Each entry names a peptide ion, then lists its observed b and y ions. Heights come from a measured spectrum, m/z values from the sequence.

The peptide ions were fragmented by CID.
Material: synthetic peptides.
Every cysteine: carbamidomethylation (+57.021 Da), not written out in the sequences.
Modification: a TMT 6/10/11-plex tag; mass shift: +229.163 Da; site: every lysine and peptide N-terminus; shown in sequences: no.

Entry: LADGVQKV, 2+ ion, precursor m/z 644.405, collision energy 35
343.254 ... 150 = b1 / 414.291 ... 100 = b2 / 475.344 ... 90 = y2
529.318 ... 999 = b3 / 586.340 ... 529 = b4 / 603.403 ... 120 = y3
685.408 ... 90 = b5 / 702.471 ... 30 = y4 / 759.493 ... 969 = y5
813.467 ... 70 = b6 / 874.520 ... 140 = y6 / 945.557 ... 220 = y7

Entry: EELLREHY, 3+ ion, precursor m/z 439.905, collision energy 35
182.081 ... 140 = y1 / 319.140 ... 20 = y2 / 359.213 ... 50 = b1
415.730 ... 130 = y6++ / 480.251 ... 20 = y7++ / 488.255 ... 150 = b2
500.287 ... 330 = b6++ / 568.817 ... 999 = b7++ / 601.339 ... 50 = b3
604.284 ... 30 = y4 / 714.424 ... 10 = b4 / 717.368 ... 20 = y5

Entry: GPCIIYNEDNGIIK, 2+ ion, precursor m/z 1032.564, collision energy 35
376.276 ... 430 = y1 / 384.244 ... 10 = b2 / 489.360 ... 330 = y2
544.275 ... 190 = b3 / 566.314 ... 50 = y8++ / 602.444 ... 70 = y3
657.359 ... 929 = b4 / 659.465 ... 200 = y4 / 704.388 ... 30 = y10++
760.930 ... 20 = y11++ / 770.443 ... 879 = b5 / 773.508 ... 939 = y5
840.945 ... 20 = y12++ / 888.535 ... 240 = y6 / 889.471 ... 220 = y13++
933.507 ... 400 = b6 / 1017.578 ... 170 = y7 / 1047.549 ... 130 = b7
1131.621 ... 300 = y8 / 1176.592 ... 240 = b8 / 1291.619 ... 999 = b9
1294.684 ... 549 = y9 / 1405.662 ... 140 = b10 / 1407.768 ... 350 = y10
1462.683 ... 130 = b11 / 1520.852 ... 70 = y11 / 1575.767 ... 280 = b12
1688.852 ... 320 = b13 / 1777.936 ... 50 = y13